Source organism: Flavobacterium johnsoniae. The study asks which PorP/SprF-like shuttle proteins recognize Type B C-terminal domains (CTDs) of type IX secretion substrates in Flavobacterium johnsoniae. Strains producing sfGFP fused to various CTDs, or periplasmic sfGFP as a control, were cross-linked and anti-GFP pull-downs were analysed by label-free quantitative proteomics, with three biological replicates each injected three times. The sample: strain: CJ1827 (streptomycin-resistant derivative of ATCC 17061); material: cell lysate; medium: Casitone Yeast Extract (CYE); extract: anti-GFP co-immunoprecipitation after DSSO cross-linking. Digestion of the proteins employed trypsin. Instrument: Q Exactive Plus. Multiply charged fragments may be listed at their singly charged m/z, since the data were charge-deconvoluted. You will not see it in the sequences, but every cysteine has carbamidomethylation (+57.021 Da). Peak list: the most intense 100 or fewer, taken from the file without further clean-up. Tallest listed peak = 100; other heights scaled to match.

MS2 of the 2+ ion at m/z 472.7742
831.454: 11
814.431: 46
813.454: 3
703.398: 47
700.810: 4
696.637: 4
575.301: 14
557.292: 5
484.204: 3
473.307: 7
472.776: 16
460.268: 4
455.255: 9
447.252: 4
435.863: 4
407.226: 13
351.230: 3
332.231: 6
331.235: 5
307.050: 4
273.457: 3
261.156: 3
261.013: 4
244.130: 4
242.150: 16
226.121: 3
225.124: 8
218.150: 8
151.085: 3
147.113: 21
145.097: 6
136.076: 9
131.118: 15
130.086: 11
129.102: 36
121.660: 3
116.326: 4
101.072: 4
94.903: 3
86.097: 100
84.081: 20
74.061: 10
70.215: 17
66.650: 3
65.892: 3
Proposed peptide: IQKDEIAK, 99%
Molecular formula: C41H73N11O14
Precursor error: +0.0 ppm
Intensity explained: 74%
Bonds covered: 7 of 7
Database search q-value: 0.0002
Species: Flavobacterium johnsoniae
Observed mass: 943.534 Da
Marked peaks: 84.081 -> K-NH3 immonium, 86.097 -> L/I immonium, 101.072 -> Q immonium, 129.102 -> y1-H2O, 130.086 -> y1-NH3, 147.113 -> y1, 218.150 -> y2, 225.124 -> b2-NH3, 242.150 -> b2, 244.130 -> int KD, 331.235 -> y3, 407.226 -> y7-H2O^2, 460.268 -> y4, 472.776 -> precursor^2, 557.292 -> y5-H2O, 575.301 -> y5, 703.398 -> y6, 813.454 -> y7-H2O, 814.431 -> y7-NH3, 831.454 -> y7